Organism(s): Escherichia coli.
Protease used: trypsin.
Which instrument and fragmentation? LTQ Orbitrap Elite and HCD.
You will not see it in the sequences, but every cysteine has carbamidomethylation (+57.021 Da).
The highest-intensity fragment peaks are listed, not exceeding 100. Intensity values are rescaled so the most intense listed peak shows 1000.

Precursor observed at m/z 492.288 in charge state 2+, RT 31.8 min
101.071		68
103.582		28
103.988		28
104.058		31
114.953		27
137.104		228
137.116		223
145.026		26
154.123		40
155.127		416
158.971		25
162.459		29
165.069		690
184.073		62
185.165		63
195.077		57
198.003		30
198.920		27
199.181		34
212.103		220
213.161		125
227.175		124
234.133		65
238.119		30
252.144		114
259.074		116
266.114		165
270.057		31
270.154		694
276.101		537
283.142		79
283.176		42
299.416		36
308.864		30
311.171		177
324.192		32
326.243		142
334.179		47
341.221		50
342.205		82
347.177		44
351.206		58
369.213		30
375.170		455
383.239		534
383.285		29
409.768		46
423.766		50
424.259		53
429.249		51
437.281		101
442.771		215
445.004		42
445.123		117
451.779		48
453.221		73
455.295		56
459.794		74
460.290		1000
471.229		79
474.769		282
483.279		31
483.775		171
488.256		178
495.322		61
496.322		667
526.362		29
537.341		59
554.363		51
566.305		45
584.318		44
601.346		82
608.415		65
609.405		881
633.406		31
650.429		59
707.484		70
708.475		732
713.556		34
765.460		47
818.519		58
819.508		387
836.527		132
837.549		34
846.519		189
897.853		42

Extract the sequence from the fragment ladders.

From precursor m/z 492.288 and charge 2+, the neutral mass comes to 982.561 Da.

The y ladder begins at 19.018 (water plus a proton) and is read from the C-terminus:
y1 155.127: +136.109 = K(+8.01)
y2 270.154: +115.027 = D
y3 383.239: +113.085 = L/I
y4 496.322: +113.083 = L/I
y5 609.405: +113.083 = L/I
y6 708.475: +99.070 = V
y7 836.527: +128.052 = Q
Going from the last y ion to the whole peptide (MH+): 147.04 = M(+15.99)

Series: b; read from: N-terminus; start: a proton (1.007):
b2 276.101: +275.094 = tentatively M(+15.99) + Q, order unknown
b3 375.170: +99.069 = V
b4 488.256: +113.086 = L/I

The peptide comes out as M[Oxidation]QVILLDK[Label:13C(6)15N(2)], calculated mass 982.561 Da. The steps do not tell L from I, so the letters chosen there are not shown by the ladders.

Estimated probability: 99%
Fragment assignments:
* 460.290 = parent-CH4SO++
* 609.405 = y_5
* 708.475 = y_6
* 270.154 = y_2
* 496.322 = y_4
* 276.101 = b_2
* 383.239 = y_3
* 375.170 = b_3
* 155.127 = y_1
* 819.508 = y_7-NH3
* 137.116 = y_1-H2O
* 212.103 = b_2-CH4SO
* 488.256 = b_4
* 311.171 = b_3-CH4SO
* 483.775 = parent-NH3++
* 326.243 = internal VIL
* 836.527 = y_7
* 213.161 = internal VI
* 227.175 = internal IL
* 259.074 = b_2-NH3
* 252.144 = y_2-H2O
* 342.205 = internal LLD
* 471.229 = b_4-NH3
* 101.071 = imm. Q
* 185.165 = internal VI-CO
* 650.429 = b_6-CH4SO
* 537.341 = b_5-CH4SO
* 818.519 = y_7-H2O
* 424.259 = b_4-CH4SO
* 341.221 = internal QVI
* 765.460 = b_7-CH4SO
* 409.768 = y_7-H2O++
* 347.177 = a_3
* 199.181 = internal IL-CO
* 483.279 = parent-H2O++